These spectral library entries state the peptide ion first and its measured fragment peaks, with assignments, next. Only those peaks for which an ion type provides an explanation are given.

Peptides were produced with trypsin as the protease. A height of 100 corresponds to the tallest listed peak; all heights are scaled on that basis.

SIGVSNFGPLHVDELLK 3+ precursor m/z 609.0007
#1 120.080 : 12% (imm F)
#2 147.113 : 16% (y1)
#3 173.128 : 100% (a2)
#4 260.197 : 7% (y2)
#5 358.170 : 3% (internal GVSN)
#6 617.350 : 6% (y5)
#7 716.416 : 6% (y6)
#8 853.478 : 12% (y7)
#9 1063.615 : 16% (y9)
#10 1120.634 : 42% (y10)
#11 1267.700 : 12% (y11)
#12 1468.776 : 26% (y13)
#13 1607.843 : 8% (y15-NH3)
#14 1624.869 : 21% (y15)
Posterior probability: 99%

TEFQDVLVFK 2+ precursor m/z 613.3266
#1 102.055 : 25% (imm E)
#2 120.080 : 90% (imm F)
#3 147.113 : 28% (y1)
#4 203.103 : 100% (a2)
#5 231.097 : 67% (b2)
#6 328.188 : 18% (internal DVL)
#7 343.162 : 9% (internal QDV)
#8 378.167 : 11% (b3)
#9 391.161 : 19% (internal FQD)
#10 393.251 : 21% (y3)
#11 427.254 : 10% (internal DVLV)
#12 456.245 : 11% (internal QDVL)
#13 506.333 : 15% (y4)
#14 720.434 : 46% (y6)
#15 831.461 : 22% (y7-NH3)
#16 848.490 : 32% (y7)
#17 995.552 : 55% (y8)
Posterior probability: 99%

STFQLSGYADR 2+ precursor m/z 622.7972
#1 101.070 : 16% (imm Q)
#2 120.081 : 87% (imm F)
#3 136.075 : 23% (imm Y)
#4 161.092 : 8% (a2)
#5 175.121 : 26% (y1)
#6 189.086 : 10% (b2)
#7 318.145 : 15% (b3-H2O)
#8 361.184 : 7% (y3)
#9 464.215 : 6% (b4)
#10 668.299 : 100% (y6)
#11 781.383 : 88% (y7)
#12 891.420 : 8% (y8-H2O)
#13 892.420 : 25% (y8-NH3)
#14 909.441 : 43% (y8)
#15 1056.511 : 23% (y9)
Posterior probability: 99%

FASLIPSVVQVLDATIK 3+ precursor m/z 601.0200
#1 101.070 : 20% (imm Q)
#2 120.080 : 100% (imm F)
#3 129.101 : 21% (y1-H2O)
#4 147.112 : 23% (y1)
#5 191.118 : 40% (a2)
#6 201.124 : 15% (internal SL)
#7 260.198 : 13% (y2)
#8 266.149 : 14% (internal PSV-H2O)
#9 284.161 : 14% (internal PSV)
#10 288.134 : 14% (b3-H2O)
#11 306.147 : 10% (b3)
#12 314.206 : 5% (internal SLI)
#13 327.201 : 7% (internal VVQ)
#14 361.245 : 8% (y3)
#15 385.245 : 5% (internal ASLI)
#16 391.235 : 7% (a4)
#17 401.216 : 29% (b4-H2O)
#18 419.231 : 20% (b4)
#19 504.317 : 11% (a5)
#20 514.297 : 12% (b5-H2O)
#21 532.315 : 20% (b5)
#22 547.309 : 32% (y5)
#23 660.393 : 53% (y6)
#24 759.458 : 65% (y7)
#25 869.505 : 19% (y8-H2O)
#26 870.485 : 55% (y8-NH3)
#27 887.519 : 49% (y8)
#28 986.585 : 23% (y9)
#29 1269.736 : 17% (y12)
Posterior probability: 99%